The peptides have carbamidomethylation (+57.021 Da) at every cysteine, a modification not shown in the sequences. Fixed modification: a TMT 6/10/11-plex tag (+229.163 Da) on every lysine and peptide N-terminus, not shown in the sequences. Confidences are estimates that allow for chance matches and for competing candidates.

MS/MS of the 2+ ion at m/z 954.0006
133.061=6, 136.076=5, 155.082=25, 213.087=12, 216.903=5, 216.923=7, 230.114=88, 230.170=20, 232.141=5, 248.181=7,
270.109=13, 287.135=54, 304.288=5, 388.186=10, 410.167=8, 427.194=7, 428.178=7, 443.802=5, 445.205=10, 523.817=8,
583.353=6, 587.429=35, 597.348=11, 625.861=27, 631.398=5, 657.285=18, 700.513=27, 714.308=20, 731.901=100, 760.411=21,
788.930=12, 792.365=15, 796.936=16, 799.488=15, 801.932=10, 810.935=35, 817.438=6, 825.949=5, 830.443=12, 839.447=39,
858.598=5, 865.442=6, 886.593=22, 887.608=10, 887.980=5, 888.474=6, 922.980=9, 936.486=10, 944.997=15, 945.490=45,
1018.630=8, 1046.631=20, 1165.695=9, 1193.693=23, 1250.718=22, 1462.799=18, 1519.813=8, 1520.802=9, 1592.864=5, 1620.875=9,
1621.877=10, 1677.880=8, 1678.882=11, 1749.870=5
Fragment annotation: 133.061 y1 +N | 230.114 y2 +P | 287.135 y3 +G | 388.186 y4 +T | 445.205 y5 +G | 657.285 y7 +PD | 714.308 y8 +G | 587.429 b1 +K | 700.513 b2 +I | 886.593 b3 +W | 1046.631 b4 +C | 1193.693 b5 +F | 1250.718 b6 +G | 625.861 b6(2+) | 1462.799 b8 +PD | 731.901 b8(2+) | 1519.813 b9 +G | 760.411 b9(2+) | 1620.875 b10 +T | 810.935 b10(2+) | 1677.880 b11 +G | 839.447 b11(2+) | 887.980 b12(2+) +P | 213.087 y2-NH3 | 270.109 y3-NH3 | 427.194 y5-H2O | 428.178 y5-NH3 | 801.932 b10-H2O(2+) | 830.443 b11-H2O(2+) | 858.598 a3 | 1018.630 a4 | 1165.695 a5 | 1592.864 a10 | 944.997 precursor-H2O(2+) | 945.490 precursor-NH3(2+) | 155.082 internal GP | 230.170 tag ion | 1621.877 b10+i | 1678.882 b11+i
Shortlist:
1. KIWCFGPDGTGPN, probability 99%
Precursor error: +2.8 ppm; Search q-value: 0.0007; Cleavage: one end was not made by the enzyme; Order not fixed by the main ion series: P7-D8

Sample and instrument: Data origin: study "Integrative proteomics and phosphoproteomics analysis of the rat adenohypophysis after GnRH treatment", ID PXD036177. The sample material stems from Rattus norvegicus. Experimental condition: material: adenohypophysis; multiplexed conditions: negative control and GnRH (gonadorelin) treated. The protein sample was treated with trypsin for digestion. Note that the data were acquired on Q Exactive HF with HCD fragmentation.